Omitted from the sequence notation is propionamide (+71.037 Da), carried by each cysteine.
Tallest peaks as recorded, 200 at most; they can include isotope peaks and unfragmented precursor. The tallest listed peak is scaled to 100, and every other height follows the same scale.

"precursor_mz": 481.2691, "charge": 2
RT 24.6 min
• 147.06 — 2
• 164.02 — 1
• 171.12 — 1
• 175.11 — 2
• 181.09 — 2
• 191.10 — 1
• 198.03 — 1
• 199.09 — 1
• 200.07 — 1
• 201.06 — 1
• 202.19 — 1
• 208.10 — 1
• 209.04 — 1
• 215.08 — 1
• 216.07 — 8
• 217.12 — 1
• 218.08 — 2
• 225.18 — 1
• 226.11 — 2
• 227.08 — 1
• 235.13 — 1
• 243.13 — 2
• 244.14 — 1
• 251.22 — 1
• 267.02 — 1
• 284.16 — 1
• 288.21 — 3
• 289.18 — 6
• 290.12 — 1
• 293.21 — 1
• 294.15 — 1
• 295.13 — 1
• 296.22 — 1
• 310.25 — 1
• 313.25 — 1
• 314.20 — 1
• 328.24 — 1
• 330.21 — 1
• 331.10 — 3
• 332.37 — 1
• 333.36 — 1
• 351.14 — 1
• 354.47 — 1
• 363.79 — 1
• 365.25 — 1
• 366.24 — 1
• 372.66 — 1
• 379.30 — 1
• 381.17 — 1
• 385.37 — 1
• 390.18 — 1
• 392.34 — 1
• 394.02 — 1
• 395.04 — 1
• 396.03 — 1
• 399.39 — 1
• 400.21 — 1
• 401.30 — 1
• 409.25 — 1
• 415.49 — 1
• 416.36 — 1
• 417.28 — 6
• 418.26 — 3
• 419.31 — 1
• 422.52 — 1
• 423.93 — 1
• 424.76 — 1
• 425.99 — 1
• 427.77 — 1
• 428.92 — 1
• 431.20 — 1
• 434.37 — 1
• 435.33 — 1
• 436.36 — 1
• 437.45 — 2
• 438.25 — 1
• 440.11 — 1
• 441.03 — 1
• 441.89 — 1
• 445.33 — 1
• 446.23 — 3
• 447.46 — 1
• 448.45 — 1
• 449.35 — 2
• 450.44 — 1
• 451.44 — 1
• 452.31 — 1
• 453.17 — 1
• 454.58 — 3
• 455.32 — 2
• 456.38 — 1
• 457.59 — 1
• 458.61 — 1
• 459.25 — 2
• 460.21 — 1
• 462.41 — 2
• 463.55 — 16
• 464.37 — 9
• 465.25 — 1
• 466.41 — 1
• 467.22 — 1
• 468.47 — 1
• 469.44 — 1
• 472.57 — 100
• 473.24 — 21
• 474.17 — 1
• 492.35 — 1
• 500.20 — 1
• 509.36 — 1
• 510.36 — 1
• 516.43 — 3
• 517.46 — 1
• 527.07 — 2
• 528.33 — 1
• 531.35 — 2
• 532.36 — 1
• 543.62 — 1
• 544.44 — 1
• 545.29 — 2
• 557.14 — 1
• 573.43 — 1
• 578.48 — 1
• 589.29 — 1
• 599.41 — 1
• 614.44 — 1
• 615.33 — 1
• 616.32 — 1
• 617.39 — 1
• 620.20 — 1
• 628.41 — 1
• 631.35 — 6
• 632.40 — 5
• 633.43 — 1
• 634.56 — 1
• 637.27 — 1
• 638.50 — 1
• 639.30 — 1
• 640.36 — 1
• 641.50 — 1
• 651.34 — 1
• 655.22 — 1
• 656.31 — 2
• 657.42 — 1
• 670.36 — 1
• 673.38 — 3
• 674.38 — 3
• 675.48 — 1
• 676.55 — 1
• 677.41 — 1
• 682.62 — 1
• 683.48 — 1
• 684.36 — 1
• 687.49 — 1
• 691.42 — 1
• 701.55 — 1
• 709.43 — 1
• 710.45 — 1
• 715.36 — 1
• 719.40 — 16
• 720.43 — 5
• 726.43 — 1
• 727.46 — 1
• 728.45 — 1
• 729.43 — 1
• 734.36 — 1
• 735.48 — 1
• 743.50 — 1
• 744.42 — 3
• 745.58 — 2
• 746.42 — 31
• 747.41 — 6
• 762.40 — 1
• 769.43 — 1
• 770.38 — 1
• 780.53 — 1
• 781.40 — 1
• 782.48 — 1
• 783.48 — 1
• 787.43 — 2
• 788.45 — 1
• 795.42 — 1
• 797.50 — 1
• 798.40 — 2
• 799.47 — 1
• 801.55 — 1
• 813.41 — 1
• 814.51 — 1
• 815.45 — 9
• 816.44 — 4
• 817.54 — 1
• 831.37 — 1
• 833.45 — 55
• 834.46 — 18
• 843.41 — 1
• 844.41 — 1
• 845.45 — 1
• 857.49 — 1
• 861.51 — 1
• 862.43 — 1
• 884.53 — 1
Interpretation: KNSTIEAAK (very high)
PTMs: none
Elemental formula: C40H72N12O15
Theoretical neutral mass: 960.5240 Da
Cleavages seen: 6 of 8
Protein: Aldehyde-alcohol dehydrogenase (adhE1, Q184F6)
Neutral mass: 960.524 Da
Termini: one end was not made by the enzyme
Interpreted peaks: y3 (289.18), y5 (531.35), y7 (719.40), y8 (833.45), y8++ (417.28), b6 (673.38), b7 (744.42), b8 (815.45), b2-NH3 (226.11), a5 (516.43), precursor-H2O++ (472.57), precursor-NH3++ (473.24), y5 M+1 (532.36), y7 M+1 (720.43), b7 M+1 (745.58), y8 M+1 (834.46)

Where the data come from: The sample analysed here came from Clostridioides difficile 630. Recorded for this sample: strain: 630Δerm; material: cells; extract: cytosolic protein fraction; medium: brain heart infusion (BHI) complex medium; time: late exponential phase; internal standard: 15N-labelled cells grown on 15N-CDCM. Proteolytic enzyme: trypsin. Instrument: LTQ Orbitrap Velos, CID. The fragment scans are low resolution (about ±0.5 m/z).